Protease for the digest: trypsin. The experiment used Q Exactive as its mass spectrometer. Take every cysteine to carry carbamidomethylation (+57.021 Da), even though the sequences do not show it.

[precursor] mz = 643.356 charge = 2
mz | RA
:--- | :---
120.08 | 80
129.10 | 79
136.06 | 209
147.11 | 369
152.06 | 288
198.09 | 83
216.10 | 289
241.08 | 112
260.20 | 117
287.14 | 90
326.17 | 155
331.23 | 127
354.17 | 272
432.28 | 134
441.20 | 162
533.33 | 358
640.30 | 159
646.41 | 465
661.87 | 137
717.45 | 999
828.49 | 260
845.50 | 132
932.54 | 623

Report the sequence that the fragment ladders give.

In neutral form, the 2+ precursor at m/z 643.356 has a mass of 1284.697 Da.

y ladder (C-terminus first), start = water + proton (19.018):
y2 260.20: +241.18 = a gap, perhaps K + L/I
y3 331.23: +71.03 = A
y4 432.28: +101.05 = T
y5 533.33: +101.05 = T
y6 646.41: +113.08 = L/I
y7 717.45: +71.04 = A
y8 845.50: +128.05 = Q
y9 932.54: +87.04 = S
Interval from the last y ion to the full peptide (MH+): 353.16 = an unresolved gap

b ladder as read from the N-terminus, with a proton (1.007) as the base:
b(n) 241.08: +240.07 = an unresolved gap
b(n) 354.17: +113.09 = L/I
b(n) 441.20: +87.03 = S
b(n) 640.30: +199.10 = a gap, perhaps A + Q

So far the sequence reads [gap 240.07]LSQALTTA[gap 241.18], with masses in place of the unread parts. L is written for L/I.

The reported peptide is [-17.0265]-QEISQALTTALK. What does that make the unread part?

240.07 = [-17.0265]-QE (calculated 240.075)
241.18 = LK (calculated 241.179)
Its calculated mass is 1284.693 Da, and the precursor gives 1284.697.

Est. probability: 0.99
Identified fragments: 129.10 (y1-H2O) | 198.09 (int(SQ-H2O)) | 216.10 (int(SQ)) | 241.08 (b2) | 260.20 (y2) | 326.17 (a3) | 331.23 (y3) | 354.17 (b3) | 432.28 (y4) | 441.20 (b4) | 533.33 (y5) | 640.30 (b6) | 646.41 (y6) | 717.45 (y7) | 828.49 (y8-NH3) | 845.50 (y8) | 932.54 (y9)